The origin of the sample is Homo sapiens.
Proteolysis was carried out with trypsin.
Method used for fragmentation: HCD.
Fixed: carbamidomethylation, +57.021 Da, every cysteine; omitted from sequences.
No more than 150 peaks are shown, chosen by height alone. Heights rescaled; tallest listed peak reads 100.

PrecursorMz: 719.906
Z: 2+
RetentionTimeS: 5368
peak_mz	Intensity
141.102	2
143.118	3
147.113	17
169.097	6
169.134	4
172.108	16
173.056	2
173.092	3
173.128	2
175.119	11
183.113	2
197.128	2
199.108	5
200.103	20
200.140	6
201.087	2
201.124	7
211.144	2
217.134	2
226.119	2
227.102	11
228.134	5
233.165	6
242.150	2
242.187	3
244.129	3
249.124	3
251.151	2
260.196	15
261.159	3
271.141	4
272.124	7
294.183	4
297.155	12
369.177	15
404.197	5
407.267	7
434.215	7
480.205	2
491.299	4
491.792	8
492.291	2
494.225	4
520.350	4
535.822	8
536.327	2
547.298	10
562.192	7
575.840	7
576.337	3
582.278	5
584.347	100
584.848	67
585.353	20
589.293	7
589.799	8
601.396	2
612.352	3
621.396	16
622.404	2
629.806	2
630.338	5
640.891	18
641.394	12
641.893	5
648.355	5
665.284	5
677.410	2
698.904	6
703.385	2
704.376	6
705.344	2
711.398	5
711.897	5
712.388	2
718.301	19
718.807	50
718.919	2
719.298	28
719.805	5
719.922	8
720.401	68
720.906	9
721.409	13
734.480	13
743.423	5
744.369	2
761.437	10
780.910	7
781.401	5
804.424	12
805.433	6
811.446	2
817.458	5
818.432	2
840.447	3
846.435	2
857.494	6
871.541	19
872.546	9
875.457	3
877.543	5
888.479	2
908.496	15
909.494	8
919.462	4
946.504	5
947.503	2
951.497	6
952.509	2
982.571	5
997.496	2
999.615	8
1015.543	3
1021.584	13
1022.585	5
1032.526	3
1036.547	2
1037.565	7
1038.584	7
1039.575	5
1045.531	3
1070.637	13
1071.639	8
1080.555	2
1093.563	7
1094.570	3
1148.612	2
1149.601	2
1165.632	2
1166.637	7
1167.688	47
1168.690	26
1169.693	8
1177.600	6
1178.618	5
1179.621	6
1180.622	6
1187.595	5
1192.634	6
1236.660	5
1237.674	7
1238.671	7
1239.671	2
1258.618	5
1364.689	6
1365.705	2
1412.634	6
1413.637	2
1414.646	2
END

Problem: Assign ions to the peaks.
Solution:
y10++: 584.347
y10++ M+1: 584.848
y10: 1167.688
y10 M+1: 1168.690
y10++ M+2: 585.353
AQ internal: 200.103
y7: 871.541
y11++: 640.891
y1: 147.113
AQ-CO internal: 172.108
y5: 621.396
y2: 260.196
b3: 369.177
y9: 1070.637
y6: 734.480
PAQ internal: 297.155
y11++ M+1: 641.394
PAQHI internal: 547.298
y7 M+1: 872.546
y10 M+2: 1169.693
y8-NH3++: 491.792
y9++: 535.822
y9 M+1: 1071.639
y10-NH3++: 575.840
b2: 272.124
PAQH internal: 434.215
y3: 407.267
b10: 1179.621
LF-CO internal: 233.165
b10 M+1: 1180.622
PA internal: 169.097
prec-NH3++: 711.398
y8-NH3: 982.571
y11++ M+2: 641.893
prec-NH3++ M+1: 711.897
y8-H2O++: 491.299
b8: 919.462
y4: 520.350
y10-NH3++ M+1: 576.337
a2: 244.129
LF internal: 261.159
y2-H2O: 242.187
y5 M+1: 622.404
IP internal: 211.144
HI internal: 251.151
PA-CO internal: 141.102
y9++ M+1: 536.327
y8-NH3++ M+1: 492.291

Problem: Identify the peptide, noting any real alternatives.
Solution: (carb)-DIPAQHITLFLK
Estimated probability: 99%
Runners-up: n/a

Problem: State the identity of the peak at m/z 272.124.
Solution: Peak m/z 272.124 -> b2: the first 2 residues (DI), charge 1+.

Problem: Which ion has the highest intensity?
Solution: Identity of m/z 584.347: y10++ - the last 10 residues (PAQHITLFLK), charge 2+.